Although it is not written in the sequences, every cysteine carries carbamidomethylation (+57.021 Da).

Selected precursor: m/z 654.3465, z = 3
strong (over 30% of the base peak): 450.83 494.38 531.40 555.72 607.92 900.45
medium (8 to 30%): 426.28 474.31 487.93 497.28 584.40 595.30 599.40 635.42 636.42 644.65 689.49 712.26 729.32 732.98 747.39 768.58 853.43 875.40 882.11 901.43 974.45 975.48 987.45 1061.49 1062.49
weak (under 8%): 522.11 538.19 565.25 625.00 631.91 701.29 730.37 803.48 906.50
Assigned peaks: y4 (474.31), y7 (803.48), y8 (900.45), y8++ (450.83), y9 (987.45), y9++ (494.38), y11++ (607.92), y12++ (689.49), y13++ (732.98), y14++ (768.58), y16++ (882.11), b4 (426.28), b5 (497.28), b6 (584.40), b7 (747.39), b8 (875.40), b9 (974.45), b9++ (487.93), b10 (1061.49), b10++ (531.40), b7-H2O (729.32), b10-H2O++ (522.11), y8 13C (901.43), b9 13C (975.48), b10 13C (1062.49)
Leading candidate: VVNIASYQVSPN(+0.98)DVVSIR, probable
Modified residues: deamidation on N12; Theoretical neutral mass: 1960.0266 Da; Precursor mass error: -4.5 ppm; Share of listed intensity explained: 76%; Neutral mass: 1960.018 Da; Stretches of unproven order: N3-I4, N12-V14, V15-R18

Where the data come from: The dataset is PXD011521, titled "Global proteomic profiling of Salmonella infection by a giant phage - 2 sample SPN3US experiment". The proteins underwent trypsin digestion. Spectrometer: LTQ Orbitrap Velos. The fragment scans are low resolution (about ±0.5 m/z).